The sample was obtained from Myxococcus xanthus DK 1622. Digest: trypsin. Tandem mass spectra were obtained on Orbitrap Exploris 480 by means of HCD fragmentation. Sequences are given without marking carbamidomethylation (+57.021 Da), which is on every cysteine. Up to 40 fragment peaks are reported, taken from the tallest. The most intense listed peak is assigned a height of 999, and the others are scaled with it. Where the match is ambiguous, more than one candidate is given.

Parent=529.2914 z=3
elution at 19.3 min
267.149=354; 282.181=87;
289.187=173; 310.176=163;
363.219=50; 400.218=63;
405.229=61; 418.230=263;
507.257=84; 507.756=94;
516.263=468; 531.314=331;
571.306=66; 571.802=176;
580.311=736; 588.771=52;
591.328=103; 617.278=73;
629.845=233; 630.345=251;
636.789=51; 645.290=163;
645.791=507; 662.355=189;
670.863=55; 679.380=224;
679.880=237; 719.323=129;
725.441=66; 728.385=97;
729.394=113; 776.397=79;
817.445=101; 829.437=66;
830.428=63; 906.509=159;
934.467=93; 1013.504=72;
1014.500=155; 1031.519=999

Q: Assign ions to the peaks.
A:
- 289.187: y3
- 310.176: b3-H2O
- 400.218: y4-H2O
- 418.230: y4
- 507.257: y10-H2O²⁺
- 507.756: y10-NH3²⁺
- 516.263: y10²⁺
- 531.314: y5
- 571.306: y11-H2O²⁺
- 571.802: y11-NH3²⁺
- 580.311: y11²⁺
- 629.845: y12²⁺
- 630.345: y12²⁺ iso1
- 662.355: y6
- 670.863: y13-NH3²⁺
- 679.380: y13²⁺
- 679.880: y13²⁺ iso1
- 776.397: y7
- 906.509: b9-H2O
- 934.467: y9
- 1013.504: y10-H2O
- 1014.500: y10-NH3
- 1031.519: y10

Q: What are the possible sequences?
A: EVVVKPGTNMIEAAK
Chance of being right: 99%
Probable second peptide in the scan: FFGGGCETHSVVMR (3+, m/z 528.57): y3 405.229, y5 591.328, y6 728.385, y7 829.437